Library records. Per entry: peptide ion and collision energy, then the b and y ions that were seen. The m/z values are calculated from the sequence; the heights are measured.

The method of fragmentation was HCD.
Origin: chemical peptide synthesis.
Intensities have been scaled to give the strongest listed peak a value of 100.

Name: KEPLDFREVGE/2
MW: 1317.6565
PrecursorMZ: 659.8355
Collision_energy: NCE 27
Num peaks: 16
148.060 3 y1
205.082 7 y2
258.145 17 b2
468.282 2 b4
508.264 2 b8²⁺
531.267 83 y9²⁺
557.798 7 b9²⁺
583.309 8 b5
586.309 2 b10²⁺
589.294 3 y5
595.788 4 y10²⁺
736.362 24 y6
851.389 15 y7
964.473 7 y8
1061.526 100 y9
1190.569 12 y10

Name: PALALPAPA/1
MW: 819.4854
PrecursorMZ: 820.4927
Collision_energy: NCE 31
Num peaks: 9
169.097 16 b2
187.108 50 y2
258.145 8 y3
282.181 33 b3
353.218 100 b4
355.198 26 y4
466.302 29 b5
563.355 12 b6
634.392 10 b7

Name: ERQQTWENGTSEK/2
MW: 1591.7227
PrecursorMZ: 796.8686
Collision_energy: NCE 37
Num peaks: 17
147.113 87 y1
276.155 42 y2
286.151 28 b2
363.187 100 y3
414.210 19 b3
464.235 32 y4
521.257 25 y5
542.268 31 b4
635.299 33 y6
643.316 38 b5
829.395 60 b6
950.421 20 y8
958.438 70 b7
1051.469 19 y9
1072.481 30 b8
1129.502 43 b9
1446.624 20 b12

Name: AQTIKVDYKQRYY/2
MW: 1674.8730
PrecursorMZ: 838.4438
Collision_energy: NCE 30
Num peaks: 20
200.103 72 b2
301.151 100 b3
414.235 17 b4
501.246 19 y3
629.304 20 y4
631.830 31 y9²⁺
641.398 25 b6
666.375 12 b11²⁺
688.372 26 y10²⁺
738.896 43 y11²⁺
747.907 15 b12²⁺
756.425 18 b7
757.399 36 y5
919.488 7 b8
920.462 70 y6
1035.489 81 y7
1134.558 89 y8
1262.653 55 y9
1375.737 14 y10
1476.785 19 y11

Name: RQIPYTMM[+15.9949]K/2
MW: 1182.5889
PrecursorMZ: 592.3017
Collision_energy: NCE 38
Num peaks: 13
147.113 44 y1
248.156 14 b4²⁺
285.167 24 b2
294.148 35 y2
380.211 10 b6²⁺
398.251 70 b3
425.189 7 y3
495.304 5 b4
526.236 3 y4
658.367 62 b5
759.415 100 b6
786.352 4 y6
890.455 58 b7

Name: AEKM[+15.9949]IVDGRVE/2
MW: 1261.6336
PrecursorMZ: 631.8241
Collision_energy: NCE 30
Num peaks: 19
148.060 10 y1
201.087 9 b2
329.182 23 b3
460.251 58 y4
467.737 3 y8²⁺
476.217 19 b4
508.763 9 b9²⁺
531.784 100 y9²⁺
558.298 12 b10²⁺
575.278 41 y5
589.301 16 b5
596.306 10 y10²⁺
674.347 61 y6
688.370 9 b6
787.431 62 y7
803.397 9 b7
860.418 3 b8
934.466 54 y8
1062.561 6 y9